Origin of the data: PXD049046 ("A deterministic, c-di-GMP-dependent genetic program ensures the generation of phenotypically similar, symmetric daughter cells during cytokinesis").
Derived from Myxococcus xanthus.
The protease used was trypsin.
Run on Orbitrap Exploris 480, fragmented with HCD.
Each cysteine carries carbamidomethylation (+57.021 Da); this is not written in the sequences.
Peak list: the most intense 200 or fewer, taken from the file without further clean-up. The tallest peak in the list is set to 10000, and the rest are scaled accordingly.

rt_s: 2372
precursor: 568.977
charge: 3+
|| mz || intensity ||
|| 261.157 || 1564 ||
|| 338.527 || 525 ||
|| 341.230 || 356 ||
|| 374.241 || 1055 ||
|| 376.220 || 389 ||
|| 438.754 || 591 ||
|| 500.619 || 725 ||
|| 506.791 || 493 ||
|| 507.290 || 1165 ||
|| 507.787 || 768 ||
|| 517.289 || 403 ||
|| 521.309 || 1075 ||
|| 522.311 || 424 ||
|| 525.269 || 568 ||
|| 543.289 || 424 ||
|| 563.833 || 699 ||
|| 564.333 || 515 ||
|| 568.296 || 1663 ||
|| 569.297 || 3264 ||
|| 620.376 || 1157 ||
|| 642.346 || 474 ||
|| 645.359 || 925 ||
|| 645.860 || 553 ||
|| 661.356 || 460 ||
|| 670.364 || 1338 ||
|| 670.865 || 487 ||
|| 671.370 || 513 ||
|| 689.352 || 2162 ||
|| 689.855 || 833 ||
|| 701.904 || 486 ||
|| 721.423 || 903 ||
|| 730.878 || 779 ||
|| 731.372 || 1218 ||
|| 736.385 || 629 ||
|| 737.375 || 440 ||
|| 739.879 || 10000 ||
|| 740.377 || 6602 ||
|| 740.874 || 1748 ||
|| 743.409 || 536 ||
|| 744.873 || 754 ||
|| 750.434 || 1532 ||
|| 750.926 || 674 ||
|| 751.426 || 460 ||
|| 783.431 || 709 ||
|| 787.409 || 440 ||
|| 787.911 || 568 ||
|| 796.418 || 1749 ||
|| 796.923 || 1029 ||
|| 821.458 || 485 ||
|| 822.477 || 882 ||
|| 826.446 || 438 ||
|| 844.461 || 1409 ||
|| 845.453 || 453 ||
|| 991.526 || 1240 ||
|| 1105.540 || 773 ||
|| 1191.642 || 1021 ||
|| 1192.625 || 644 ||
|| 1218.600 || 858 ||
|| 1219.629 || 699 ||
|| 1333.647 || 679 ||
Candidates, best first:
1. LLTGESLFTTVFLNK and a sodium ion in place of a proton (+21.982 Da), position not fixed by the fragments (0.90)
Labelled peaks: 261.157 -> y2, 374.241 -> y3, 521.309 -> y4, 620.376 -> y5, 721.423 -> y6, 822.477 -> y7, 689.352 -> y12^2, 739.879 -> y13^2, 796.418 -> y14^2, 736.385 -> b7, 730.878 -> y13-H2O^2, 731.372 -> y13-NH3^2, 787.409 -> y14-H2O^2, 787.911 -> y14-NH3^2, 522.311 -> y4 isotope, 689.855 -> y12^2 isotope, 740.377 -> y13^2 isotope, 740.874 -> y13^2 2nd isotope, 796.923 -> y14^2 isotope